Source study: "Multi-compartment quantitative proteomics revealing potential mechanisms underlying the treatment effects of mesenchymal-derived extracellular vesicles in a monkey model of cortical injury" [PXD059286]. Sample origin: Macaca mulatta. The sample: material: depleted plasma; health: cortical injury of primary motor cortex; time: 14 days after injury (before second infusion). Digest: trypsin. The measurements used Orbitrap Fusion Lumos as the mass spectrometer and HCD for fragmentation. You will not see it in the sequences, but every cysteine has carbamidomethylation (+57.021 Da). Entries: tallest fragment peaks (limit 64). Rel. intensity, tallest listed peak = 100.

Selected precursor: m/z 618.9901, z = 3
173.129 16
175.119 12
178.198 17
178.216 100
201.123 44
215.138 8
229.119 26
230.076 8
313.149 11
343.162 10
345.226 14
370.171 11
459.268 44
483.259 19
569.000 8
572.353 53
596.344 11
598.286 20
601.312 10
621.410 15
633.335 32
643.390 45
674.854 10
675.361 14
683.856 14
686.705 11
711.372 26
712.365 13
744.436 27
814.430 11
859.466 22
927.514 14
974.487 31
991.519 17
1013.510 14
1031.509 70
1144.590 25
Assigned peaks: 175.119 [y1 +R], 345.226 [y3 +GI], 459.268 [y4 +N], 572.353 [y5 +L], 643.390 [y6 +A], 744.436 [y7 +T], 859.466 [y8 +D], 974.487 [y9 +D], 1031.509 [y10 +G], 1144.590 [y11 +L], 229.119 [b2 +VE], 598.286 [b6], 711.372 [b7 +I], 1013.510 [y10-H2O], 201.123 [a2], 313.149 [internal-PSQ], 370.171 [internal-PSQG], 483.259 [internal-PSQGI], 596.344 [internal-PSQGIL]
Call: VEPSQGILGDDTALNGIR (secure)
Modifications: none | Chemical formula: C78H131N23O29 | Calculated mass: 1853.9483 Da | Bond coverage: 12 of 17 | Source protein: Vitelline membrane outer layer protein 1 homolog (VMO1, F7HR94) | Protein positions: 66-83 | Organism: Macaca mulatta